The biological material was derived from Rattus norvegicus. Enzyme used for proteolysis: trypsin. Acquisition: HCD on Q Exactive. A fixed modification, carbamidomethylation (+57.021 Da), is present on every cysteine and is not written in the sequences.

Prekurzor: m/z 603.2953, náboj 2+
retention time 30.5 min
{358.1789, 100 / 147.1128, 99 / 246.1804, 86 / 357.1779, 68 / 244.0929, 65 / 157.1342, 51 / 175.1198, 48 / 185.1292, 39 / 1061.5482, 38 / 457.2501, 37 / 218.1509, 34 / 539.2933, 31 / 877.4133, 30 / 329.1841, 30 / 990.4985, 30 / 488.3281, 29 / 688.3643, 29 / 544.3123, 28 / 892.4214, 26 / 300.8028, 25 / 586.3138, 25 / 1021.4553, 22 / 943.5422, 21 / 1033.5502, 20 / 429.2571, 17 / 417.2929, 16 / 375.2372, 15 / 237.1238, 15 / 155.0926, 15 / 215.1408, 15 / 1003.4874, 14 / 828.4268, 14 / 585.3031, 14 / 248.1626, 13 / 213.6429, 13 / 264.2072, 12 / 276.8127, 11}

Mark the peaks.
147.1128 (y1), 157.1342 (a2), 185.1292 (b2), 218.1509 (y2), 688.3643 (y7), 544.3123 (y5), 892.4214 (y9), 1021.4553 (y10), 828.4268 (y9-CH4SO)

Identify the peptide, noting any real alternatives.
ALEGM(+15.99)GSPQTAK
Match confidence: 99%

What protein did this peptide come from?
Clustered mitochondria protein homolog (Cluh, A0A0U1RRV5), residues 1329 to 1340.

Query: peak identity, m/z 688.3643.
The ion y7 gives the peak at m/z 688.3643; it corresponds to the last 7 residues (GSPQTAK), charge 1+.

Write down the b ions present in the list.
b2.